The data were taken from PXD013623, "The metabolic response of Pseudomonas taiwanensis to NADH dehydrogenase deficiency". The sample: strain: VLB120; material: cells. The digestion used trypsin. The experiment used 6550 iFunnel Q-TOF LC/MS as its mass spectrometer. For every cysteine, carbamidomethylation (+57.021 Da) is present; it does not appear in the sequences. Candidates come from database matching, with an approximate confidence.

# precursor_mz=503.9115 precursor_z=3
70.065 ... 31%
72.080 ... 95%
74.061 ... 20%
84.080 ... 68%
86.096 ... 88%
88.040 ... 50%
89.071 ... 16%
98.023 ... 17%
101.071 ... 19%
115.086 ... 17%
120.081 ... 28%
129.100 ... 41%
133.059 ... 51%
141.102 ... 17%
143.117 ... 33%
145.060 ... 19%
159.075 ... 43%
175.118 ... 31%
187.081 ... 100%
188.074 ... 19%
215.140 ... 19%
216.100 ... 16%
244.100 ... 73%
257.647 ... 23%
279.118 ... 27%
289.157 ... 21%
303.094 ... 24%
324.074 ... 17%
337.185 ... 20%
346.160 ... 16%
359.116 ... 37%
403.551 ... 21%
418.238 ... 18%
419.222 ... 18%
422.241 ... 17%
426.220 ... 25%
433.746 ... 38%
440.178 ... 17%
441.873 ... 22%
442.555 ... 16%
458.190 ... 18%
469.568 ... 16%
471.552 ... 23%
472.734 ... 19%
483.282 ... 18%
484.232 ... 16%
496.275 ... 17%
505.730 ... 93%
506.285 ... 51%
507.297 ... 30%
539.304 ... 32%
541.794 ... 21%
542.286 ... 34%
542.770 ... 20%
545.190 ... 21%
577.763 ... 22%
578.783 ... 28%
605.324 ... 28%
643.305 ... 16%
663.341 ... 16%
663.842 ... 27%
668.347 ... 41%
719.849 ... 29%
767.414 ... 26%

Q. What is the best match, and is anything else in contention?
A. ADDQDVVVELHNR (very strong, 99%)

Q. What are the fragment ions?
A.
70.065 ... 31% none
72.080 ... 95% imm(V)
74.061 ... 20% none
84.080 ... 68% none
86.096 ... 88% imm(L/I)
88.040 ... 50% imm(D)
89.071 ... 16% none
98.023 ... 17% none
101.071 ... 19% imm(Q)
115.086 ... 17% none
120.081 ... 28% none
129.100 ... 41% none
133.059 ... 51% none
141.102 ... 17% none
143.117 ... 33% none
145.060 ... 19% none
159.075 ... 43% a2+
175.118 ... 31% y1+
187.081 ... 100% none
188.074 ... 19% none
215.140 ... 19% none
216.100 ... 16% none
244.100 ... 73% none
257.647 ... 23% none
279.118 ... 27% none
289.157 ... 21% none
303.094 ... 24% none
324.074 ... 17% none
337.185 ... 20% none
346.160 ... 16% none
359.116 ... 37% internal DDQ
403.551 ... 21% y10+++
418.238 ... 18% none
419.222 ... 18% none
422.241 ... 17% none
426.220 ... 25% y3+
433.746 ... 38% y7++
440.178 ... 17% none
441.873 ... 22% none
442.555 ... 16% none
458.190 ... 18% internal DQDV
469.568 ... 16% none
471.552 ... 23% none
472.734 ... 19% none
483.282 ... 18% y8++
484.232 ... 16% none
496.275 ... 17% none
505.730 ... 93% none
506.285 ... 51% none
507.297 ... 30% none
539.304 ... 32% y4+
541.794 ... 21% none
542.286 ... 34% none
542.770 ... 20% none
545.190 ... 21% none
577.763 ... 22% none
578.783 ... 28% none
605.324 ... 28% none
643.305 ... 16% none
663.341 ... 16% none
663.842 ... 27% none
668.347 ... 41% y5+
719.849 ... 29% y12++
767.414 ... 26% y6+